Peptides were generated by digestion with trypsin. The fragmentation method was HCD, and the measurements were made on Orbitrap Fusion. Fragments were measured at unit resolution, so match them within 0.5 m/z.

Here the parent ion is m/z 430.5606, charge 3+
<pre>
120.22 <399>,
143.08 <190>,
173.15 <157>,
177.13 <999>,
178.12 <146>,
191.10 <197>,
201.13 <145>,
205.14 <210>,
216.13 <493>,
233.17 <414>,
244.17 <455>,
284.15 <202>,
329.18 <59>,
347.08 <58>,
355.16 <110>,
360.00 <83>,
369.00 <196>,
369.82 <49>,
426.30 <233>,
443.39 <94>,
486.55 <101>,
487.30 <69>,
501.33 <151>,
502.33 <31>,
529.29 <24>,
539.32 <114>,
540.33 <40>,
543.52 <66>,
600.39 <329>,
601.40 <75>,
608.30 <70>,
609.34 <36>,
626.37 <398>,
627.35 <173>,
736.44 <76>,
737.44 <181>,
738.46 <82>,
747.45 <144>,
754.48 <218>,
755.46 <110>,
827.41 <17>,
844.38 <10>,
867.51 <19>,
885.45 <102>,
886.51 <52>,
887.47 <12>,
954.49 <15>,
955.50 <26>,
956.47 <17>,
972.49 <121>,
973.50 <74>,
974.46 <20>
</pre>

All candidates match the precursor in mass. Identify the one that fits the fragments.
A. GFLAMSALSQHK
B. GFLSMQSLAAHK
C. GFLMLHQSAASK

Option B: GFLSMQSLAAHK.

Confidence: confident
Annotation:
imm F 120.22
a(2) 177.13
b(2) 205.14
y(2) 284.15
y(3) 355.16
y(4) 426.30
y(8) 2+ 443.39
y(9) 2+ 486.55
y(5) 539.32
y(5) iso1 540.33
y(10) 2+ 543.52
y(6) 626.37
y(6) iso1 627.35
y(7)-H2O 736.44
y(7)-NH3 737.44
y(7)-NH3 iso1 738.46
y(7) 754.48
y(7) iso1 755.46
y(8) 885.45
y(8) iso1 886.51
y(9)-NH3 955.50
y(9)-NH3 iso1 956.47
y(9) 972.49
y(9) iso1 973.50